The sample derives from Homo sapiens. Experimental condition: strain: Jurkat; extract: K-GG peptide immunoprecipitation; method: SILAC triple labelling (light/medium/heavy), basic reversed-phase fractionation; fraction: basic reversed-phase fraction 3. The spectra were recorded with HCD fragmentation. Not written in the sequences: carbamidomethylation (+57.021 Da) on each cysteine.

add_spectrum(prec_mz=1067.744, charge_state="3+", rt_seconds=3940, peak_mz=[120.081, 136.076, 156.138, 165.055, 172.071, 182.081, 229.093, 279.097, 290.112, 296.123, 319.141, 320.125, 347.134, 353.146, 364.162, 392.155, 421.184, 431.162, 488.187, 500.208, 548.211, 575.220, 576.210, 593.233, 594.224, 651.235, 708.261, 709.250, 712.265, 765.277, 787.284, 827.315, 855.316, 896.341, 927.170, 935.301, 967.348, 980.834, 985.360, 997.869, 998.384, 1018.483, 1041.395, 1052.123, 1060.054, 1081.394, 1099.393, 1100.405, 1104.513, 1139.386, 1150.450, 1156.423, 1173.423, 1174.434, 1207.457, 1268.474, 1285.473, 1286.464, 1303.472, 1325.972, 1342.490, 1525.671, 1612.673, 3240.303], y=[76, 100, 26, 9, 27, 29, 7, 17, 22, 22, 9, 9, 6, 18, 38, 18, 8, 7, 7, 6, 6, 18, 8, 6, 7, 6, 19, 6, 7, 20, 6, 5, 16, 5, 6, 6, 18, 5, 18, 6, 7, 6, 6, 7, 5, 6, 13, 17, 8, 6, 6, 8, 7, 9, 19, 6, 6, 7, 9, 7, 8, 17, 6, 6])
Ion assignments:
ion	m/z
y1 +Y	182.081
y2 +N	296.123
y3 +G	353.146
y4 +F	500.208
y11	1150.450
y12 +G	1207.457
b3 +GGG	172.071
b4 +G	229.093
b5 +Y	392.155
b8 +GGS	593.233
b10 +GD	765.277
b12 +GY	985.360
b13 +N	1099.393
b14 +G	1156.423
b15 +F	1303.472
y2-NH3	279.097
y6-NH3	712.265
b6-H2O	431.162
b7-H2O	488.187
b8-H2O	575.220
b12-H2O	967.348
b13-H2O	1081.394
b14-NH3	1139.386
b15-H2O	1285.473
b15-NH3	1286.464
b16-H2O	1342.490
a5	364.162
int. NGF	319.141
int. DFG	320.125
immonium F	120.081
immonium Y	136.076
b13 13C	1100.405
Rank 1: GGGGYGGSGDGYNGFGNDGSNFGGGGSYNDFGNY [high]
Modified residues: none; Calculated mass: 3200.2041 Da; Share of listed intensity explained: 68%; Bond coverage: 15 of 33; Measured neutral mass: 3200.210 Da; Stretches of unproven order: G6-S8, G9-D10, G11-Y12, G16-F22, G24-D30